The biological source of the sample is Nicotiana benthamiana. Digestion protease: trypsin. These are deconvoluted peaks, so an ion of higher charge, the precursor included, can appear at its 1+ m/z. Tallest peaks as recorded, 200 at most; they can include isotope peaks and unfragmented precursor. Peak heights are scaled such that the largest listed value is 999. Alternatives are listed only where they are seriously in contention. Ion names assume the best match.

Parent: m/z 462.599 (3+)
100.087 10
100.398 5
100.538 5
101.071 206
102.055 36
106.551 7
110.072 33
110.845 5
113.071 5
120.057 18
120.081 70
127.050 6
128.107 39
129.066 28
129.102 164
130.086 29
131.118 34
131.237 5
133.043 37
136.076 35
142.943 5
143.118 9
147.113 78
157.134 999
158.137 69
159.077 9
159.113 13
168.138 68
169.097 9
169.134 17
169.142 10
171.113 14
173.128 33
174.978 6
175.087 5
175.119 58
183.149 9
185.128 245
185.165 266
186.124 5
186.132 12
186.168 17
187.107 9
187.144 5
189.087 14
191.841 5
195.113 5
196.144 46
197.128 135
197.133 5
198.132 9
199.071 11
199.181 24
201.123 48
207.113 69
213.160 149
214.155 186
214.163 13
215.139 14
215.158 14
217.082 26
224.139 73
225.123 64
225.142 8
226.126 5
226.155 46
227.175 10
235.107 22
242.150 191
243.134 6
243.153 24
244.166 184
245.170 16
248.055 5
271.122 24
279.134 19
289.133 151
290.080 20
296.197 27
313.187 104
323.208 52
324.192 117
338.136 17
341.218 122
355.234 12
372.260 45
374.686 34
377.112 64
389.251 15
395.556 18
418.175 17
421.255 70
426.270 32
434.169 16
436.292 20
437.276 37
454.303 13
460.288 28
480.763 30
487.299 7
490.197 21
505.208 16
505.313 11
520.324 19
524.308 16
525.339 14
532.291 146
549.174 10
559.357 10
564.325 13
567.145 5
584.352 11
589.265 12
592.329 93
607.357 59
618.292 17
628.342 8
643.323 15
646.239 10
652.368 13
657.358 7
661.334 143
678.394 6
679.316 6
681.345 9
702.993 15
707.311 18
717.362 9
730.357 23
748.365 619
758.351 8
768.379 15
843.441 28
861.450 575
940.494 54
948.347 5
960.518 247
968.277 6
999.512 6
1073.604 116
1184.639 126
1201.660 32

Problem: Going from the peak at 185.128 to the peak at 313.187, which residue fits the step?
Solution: The difference is 128.059, which corresponds to glutamine (Q), residue mass 128.059.

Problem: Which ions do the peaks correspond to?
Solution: 147.11 is y(1); 244.17 is y(2); 372.26 is y(3); 532.29 is y(4); 661.33 is y(5); 748.37 is y(6); 374.69 is y(6)++; 861.45 is y(7); 960.52 is y(8); 480.76 is y(8)++; 1073.60 is y(9); 1201.66 is y(10); 185.13 is b(2); 313.19 is b(3); 426.27 is b(4); 525.34 is b(5); 129.10 is y(1)-H2O; 130.09 is y(1)-NH3; 226.16 is y(2)-H2O; 355.23 is y(3)-NH3; 643.32 is y(5)-H2O; 730.36 is y(6)-H2O; 843.44 is y(7)-H2O; 1184.64 is y(10)-NH3; 592.33 is y(10)-H2O++; 157.13 is a(2); 173.13 is int(LS-CO); 185.17 is int(LV-CO); 189.09 is int(SE-CO); 199.07 is int(SE-H2O); 201.12 is int(LS); 213.16 is int(LV); 214.16 is int(LQ-CO); 217.08 is int(SE); 242.15 is int(LQ); 289.13 is int(C[Carbamidomethyl]K); 290.08 is int(EC[Carbamidomethyl]); 341.22 is int(QLV); 377.11 is int(SEC[Carbamidomethyl]); 418.18 is int(EC[Carbamidomethyl]K); 454.30 is int(LQLV); 490.20 is int(LSEC[Carbamidomethyl]); 505.21 is int(SEC[Carbamidomethyl]K); 101.07 is imm. Q; 102.06 is imm. E; 133.04 is imm. C(cam); 158.14 is a(2) isotope; 186.13 is b(2) isotope; 186.17 is int(LV-CO) isotope; 214.16 is int(LV) isotope; 215.16 is int(LQ-CO) isotope; 243.15 is int(LQ) isotope; 245.17 is y(2) isotope

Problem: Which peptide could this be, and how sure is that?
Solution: ALQLVLSEC[Carbamidomethyl]KPK, probability 99%

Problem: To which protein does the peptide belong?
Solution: ERBB-3 BINDING PROTEIN 1 (LOC104223493, A0A1U7VZQ1, Nicotiana sylvestris), residues 32 to 43; number of other genes with the same peptide: 2.

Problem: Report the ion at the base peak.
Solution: The identity of the m/z 157.134 peak is a(2): the first 2 residues (AL), charge 1+, minus CO.